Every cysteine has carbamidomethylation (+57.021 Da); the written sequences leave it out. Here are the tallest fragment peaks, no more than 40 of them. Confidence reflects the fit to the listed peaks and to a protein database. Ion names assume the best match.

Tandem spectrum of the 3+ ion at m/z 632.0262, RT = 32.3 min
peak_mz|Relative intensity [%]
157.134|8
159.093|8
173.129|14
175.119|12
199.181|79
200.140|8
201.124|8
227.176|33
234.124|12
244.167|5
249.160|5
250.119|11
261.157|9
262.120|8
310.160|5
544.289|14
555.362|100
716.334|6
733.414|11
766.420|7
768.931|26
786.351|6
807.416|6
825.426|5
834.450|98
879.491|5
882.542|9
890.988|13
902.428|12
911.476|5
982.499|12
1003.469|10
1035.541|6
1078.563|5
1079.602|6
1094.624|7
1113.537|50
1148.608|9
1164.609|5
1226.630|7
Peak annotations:
  175.119 y_1
  555.362 y_5
  882.542 y_8
  1094.624 y_10
  733.414 y_13^2
  768.931 y_14^2
  834.450 y_15^2
  890.988 y_16^2
  227.176 b_2
  879.491 b_8-H2O
  199.181 a_2
Suggested sequence: IIMATNRPDVLDPALVR [0.99]
Modifications: none | Chemical formula: C83H144N24O24S | Calculated mass: 1893.0506 Da | Mass error: +3.3 ppm | Measured neutral mass: 1893.057 Da

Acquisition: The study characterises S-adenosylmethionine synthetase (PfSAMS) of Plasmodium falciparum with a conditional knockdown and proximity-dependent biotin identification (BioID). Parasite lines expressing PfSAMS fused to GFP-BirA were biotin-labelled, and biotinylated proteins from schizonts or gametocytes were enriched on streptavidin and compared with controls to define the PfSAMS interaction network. Experimental condition: organism: Plasmodium falciparum; strain: NF54; extract: streptavidin pull-down of biotinylated proteins; method: nanoLC-MS/MS Orbitrap Exploris 480 DDA positive mode. Proteolysis was carried out with trypsin. Fragmentation was done with HCD.